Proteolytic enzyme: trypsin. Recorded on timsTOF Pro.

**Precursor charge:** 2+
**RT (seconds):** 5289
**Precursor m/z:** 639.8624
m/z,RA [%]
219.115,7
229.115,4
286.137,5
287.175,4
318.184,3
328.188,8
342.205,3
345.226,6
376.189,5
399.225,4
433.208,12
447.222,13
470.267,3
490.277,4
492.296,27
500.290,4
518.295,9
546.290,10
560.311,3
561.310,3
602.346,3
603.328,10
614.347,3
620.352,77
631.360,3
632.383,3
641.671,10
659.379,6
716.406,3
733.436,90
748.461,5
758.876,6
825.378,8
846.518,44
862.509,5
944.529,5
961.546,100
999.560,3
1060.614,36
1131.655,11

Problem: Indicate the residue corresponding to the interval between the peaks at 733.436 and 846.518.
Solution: A gap of 113.082 fits leucine or isoleucine (L/I), residue mass 113.084.

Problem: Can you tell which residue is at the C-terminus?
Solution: Residue: arginine (R).

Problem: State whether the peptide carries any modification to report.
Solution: No, none to report.

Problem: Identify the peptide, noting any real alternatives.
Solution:
* FAVDLLQFVAR - 0.99

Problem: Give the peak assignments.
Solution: 219.115 -> b2, 318.184 -> b3, 328.188 -> VDL internal, 342.205 -> DLL internal, 345.226 -> y3, 399.225 -> AVDL internal, 433.208 -> b4, 492.296 -> y4, 518.295 -> a5, 546.290 -> b5, 603.328 -> y5-NH3, 620.352 -> y5, 631.360 -> parent-NH3 2+, 659.379 -> b6, 716.406 -> y6-NH3, 733.436 -> y6, 846.518 -> y7, 944.529 -> y8-NH3, 961.546 -> y8, 1060.614 -> y9, 1131.655 -> y10

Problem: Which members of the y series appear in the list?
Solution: y3, y4, y5, y6, y7, y8, y9 and y10.

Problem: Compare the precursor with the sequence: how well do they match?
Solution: The theoretical value, m/z 639.8639, yields a relative error of -2.3 ppm.

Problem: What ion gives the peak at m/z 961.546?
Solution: Ion: y8. m/z: 961.546. Corresponds to the last 8 residues (DLLQFVAR), charge 1+.

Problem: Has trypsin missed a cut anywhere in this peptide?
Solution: Zero missed sites.